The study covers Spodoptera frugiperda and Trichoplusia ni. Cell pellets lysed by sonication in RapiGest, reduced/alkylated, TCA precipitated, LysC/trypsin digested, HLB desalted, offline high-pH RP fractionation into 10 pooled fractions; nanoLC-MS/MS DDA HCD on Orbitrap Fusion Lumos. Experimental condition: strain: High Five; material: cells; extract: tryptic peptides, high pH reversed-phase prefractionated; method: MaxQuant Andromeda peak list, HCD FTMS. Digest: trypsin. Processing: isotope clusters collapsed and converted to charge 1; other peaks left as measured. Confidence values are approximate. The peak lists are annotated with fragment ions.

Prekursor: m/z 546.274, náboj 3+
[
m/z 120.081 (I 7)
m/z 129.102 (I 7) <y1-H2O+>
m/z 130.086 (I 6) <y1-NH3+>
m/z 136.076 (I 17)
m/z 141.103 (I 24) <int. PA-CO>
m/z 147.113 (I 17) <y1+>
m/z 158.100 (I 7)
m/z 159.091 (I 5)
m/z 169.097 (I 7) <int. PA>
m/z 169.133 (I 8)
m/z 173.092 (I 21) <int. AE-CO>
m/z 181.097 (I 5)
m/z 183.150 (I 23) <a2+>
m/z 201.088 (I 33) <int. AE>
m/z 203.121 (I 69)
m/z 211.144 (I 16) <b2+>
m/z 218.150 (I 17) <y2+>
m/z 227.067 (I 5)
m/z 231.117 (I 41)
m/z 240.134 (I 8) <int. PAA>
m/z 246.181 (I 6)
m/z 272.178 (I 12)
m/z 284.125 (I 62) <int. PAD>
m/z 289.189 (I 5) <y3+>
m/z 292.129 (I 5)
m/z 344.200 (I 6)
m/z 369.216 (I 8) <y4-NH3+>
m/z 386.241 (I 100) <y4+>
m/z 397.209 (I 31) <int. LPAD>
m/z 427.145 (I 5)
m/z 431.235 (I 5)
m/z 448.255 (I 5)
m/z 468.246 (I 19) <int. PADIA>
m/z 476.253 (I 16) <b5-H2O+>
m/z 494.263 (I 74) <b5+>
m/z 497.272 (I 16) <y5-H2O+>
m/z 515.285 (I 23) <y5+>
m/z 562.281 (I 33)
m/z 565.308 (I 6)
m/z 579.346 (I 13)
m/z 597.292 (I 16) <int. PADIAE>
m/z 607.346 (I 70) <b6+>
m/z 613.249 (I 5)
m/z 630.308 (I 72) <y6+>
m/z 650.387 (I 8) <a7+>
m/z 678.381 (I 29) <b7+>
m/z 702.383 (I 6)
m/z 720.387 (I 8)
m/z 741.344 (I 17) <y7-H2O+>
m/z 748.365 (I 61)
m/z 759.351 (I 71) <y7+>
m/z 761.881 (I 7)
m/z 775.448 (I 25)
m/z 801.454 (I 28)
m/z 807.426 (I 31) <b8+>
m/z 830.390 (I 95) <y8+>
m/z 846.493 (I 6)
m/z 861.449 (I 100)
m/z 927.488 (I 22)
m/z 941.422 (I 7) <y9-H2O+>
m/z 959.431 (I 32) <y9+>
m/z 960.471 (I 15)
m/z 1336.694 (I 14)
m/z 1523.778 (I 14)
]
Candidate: PLPADIAEAEDEPAAK
ID confidence: 0.99
PTMs: none
Molecular formula: C71H113N17O27
Theoretical neutral mass: 1635.7992 Da
Matched intensity: 63%
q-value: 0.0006
Species: Trichoplusia ni
Residues the ladder does not order: P1-L2, P3-D5